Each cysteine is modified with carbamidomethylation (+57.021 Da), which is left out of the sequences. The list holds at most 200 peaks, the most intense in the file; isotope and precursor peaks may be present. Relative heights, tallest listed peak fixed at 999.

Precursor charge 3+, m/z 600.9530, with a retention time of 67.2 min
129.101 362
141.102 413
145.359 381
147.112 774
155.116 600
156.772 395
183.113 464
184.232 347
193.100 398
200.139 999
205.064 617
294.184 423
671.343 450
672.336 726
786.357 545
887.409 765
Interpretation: NLTEHGYVTDFETFK
Match probability: 0.90
Formula: C82H117N19O27 | Monoisotopic mass: 1799.8366 Da | Error: +0.3 ppm | Matched intensity: 50% | Bond coverage: 5 of 14 | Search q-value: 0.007 | Precursor neutral mass: 1799.837 Da
Assigned peaks: y1-H2O = 129.101; y1 = 147.112; a2 = 200.139; y2 = 294.184; y5 = 671.343; y6 = 786.357; y7 = 887.409

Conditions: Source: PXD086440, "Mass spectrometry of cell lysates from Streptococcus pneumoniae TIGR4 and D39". The study's record names Streptococcus pneumoniae TIGR4 and Streptococcus pneumoniae D39. Filtered lysates separated on Superdex 75 SEC; fractions 4-5 concentrated (10 kDa cutoff), run on 12% SDS-PAGE, Coomassie-stained bands excised and trypsin-digested; LC-MS/MS on Q Exactive HF. Sample details: strain: D39; genotype: wild type; material: cell lysate; extract: size-exclusion fractions 4-5, >10 kDa, SDS-PAGE band. Enzymatic digestion was performed using trypsin. Acquired on Q Exactive HF.